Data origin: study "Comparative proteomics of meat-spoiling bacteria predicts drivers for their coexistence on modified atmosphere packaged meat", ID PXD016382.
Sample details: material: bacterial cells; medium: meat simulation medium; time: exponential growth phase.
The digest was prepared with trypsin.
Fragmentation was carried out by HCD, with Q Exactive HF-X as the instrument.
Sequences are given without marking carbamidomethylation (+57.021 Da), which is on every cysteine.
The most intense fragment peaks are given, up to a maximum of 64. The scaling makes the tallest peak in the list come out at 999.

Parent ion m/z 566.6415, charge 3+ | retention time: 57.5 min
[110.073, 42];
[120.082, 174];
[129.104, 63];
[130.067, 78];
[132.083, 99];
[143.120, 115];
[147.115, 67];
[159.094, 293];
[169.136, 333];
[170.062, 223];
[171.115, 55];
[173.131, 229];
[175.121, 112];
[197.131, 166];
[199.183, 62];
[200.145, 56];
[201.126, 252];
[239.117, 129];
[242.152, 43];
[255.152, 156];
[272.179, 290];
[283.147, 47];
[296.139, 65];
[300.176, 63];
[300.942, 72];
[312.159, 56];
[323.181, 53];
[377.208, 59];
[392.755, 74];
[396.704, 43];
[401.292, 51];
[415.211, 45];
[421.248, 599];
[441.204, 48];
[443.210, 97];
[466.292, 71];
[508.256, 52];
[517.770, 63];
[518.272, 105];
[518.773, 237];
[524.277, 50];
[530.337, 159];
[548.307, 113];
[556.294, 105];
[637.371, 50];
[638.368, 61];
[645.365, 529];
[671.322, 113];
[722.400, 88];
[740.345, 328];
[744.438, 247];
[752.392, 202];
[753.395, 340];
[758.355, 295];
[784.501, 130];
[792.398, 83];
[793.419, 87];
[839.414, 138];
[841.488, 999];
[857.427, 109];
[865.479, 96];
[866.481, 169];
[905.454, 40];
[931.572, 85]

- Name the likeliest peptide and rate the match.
  THGFLDSVPVDEILR, probability 99%

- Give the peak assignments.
  110.07 is immonium H, 120.08 is immonium F, 169.14 is int VP-CO, 175.12 is y1, 197.13 is int VP, 239.12 is b2, 296.14 is b3, 312.16 is int PVD, 401.29 is y3, 415.21 is a4, 421.25 is y7++, 441.20 is int PVDE, 443.21 is b4, 518.27 is b10-H2O++, 530.34 is y4, 556.29 is b5, 645.37 is y5, 671.32 is b6, 740.35 is b7-H2O, 744.44 is y6, 753.40 is b14-H2O++, 758.36 is b7, 839.41 is b8-H2O, 841.49 is y7, 857.43 is b8